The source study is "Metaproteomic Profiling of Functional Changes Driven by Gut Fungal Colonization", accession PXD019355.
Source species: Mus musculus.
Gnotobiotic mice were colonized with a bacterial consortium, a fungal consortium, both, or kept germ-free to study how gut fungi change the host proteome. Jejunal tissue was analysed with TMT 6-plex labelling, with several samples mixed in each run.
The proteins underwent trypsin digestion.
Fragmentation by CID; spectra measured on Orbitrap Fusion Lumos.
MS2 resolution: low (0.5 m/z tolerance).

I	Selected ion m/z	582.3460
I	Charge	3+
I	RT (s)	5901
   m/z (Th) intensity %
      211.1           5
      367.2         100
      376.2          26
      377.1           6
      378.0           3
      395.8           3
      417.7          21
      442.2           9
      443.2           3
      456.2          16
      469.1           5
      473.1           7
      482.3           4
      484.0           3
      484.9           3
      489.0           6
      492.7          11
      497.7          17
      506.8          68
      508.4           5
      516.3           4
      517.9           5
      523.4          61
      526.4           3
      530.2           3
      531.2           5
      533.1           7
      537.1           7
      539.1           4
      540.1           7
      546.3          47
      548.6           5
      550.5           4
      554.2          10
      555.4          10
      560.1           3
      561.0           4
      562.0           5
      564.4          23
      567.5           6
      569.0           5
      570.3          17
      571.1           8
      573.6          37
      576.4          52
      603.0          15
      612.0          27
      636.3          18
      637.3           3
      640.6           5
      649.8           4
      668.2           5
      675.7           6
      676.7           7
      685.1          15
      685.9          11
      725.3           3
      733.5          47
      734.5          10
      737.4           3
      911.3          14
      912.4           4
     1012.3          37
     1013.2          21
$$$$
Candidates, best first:
* [TMT6plex]-VLPEGGETPIFK[TMT6plex]	0.95
Elemental formula: C76[13C]8H135N15[15N]2O22
Mass error: -0.9 ppm
Observed mass: 1744.016 Da
Fragment ions: 367.2 is y4++, 376.2 is y1, 377.1 is y1 13C, 417.7 is y5++, 442.2 is b2, 443.2 is b2 13C, 456.2 is b7++, 482.3 is y6++, 497.7 is b8-H2O++, 506.8 is b8++, 523.4 is y2, 546.3 is b9-H2O++, 576.4 is precursor-H2O+++, 603.0 is b10-H2O++, 612.0 is b10++, 636.3 is y3, 637.3 is y3 13C, 668.2 is b4, 685.1 is b11++, 725.3 is b5, 733.5 is y4, 734.5 is y4 13C, 911.3 is b7, 912.4 is b7 13C, 1012.3 is b8, 1013.2 is b8 13C